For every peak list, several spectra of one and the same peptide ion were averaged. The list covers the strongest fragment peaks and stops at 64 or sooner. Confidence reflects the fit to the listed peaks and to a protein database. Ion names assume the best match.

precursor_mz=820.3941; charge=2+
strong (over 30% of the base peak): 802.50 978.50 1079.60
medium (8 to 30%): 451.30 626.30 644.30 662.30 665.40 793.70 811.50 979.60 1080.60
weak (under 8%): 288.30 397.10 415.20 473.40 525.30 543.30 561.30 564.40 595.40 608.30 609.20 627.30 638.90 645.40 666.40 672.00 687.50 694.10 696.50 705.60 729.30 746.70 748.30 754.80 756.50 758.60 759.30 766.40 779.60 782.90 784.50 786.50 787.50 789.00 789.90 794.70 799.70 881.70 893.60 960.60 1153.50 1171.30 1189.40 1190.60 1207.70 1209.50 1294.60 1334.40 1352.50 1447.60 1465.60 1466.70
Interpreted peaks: 288.30 -> y2; 451.30 -> y3; 564.40 -> y4; 665.40 -> y5; 881.70 -> y7; 978.50 -> y8; 1079.60 -> y9; 1207.70 -> y10; 1294.60 -> y11; 561.30 -> b5; 662.30 -> b6; 759.30 -> b7; 1352.50 -> b12; 1465.60 -> b13; 960.60 -> y8-18; 415.20 -> b4-18; 543.30 -> b5-18; 644.30 -> b6-18; 1447.60 -> b13-18; 811.50 -> parent-18(2+); 666.40 -> y5 iso1; 979.60 -> y8 iso1; 1080.60 -> y9 iso1; 1466.70 -> b13 iso1
Top hit: ETDSQTPSETLYIR
Conf.: 0.99
Other contenders: none in contention
PTMs: none
Explained intensity: 57%
Cleavages seen: 10 of 13

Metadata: Organism of origin: Schizosaccharomyces pombe. Fragmentation was carried out by CID. Fragments were measured at unit resolution, so match them within 0.5 m/z.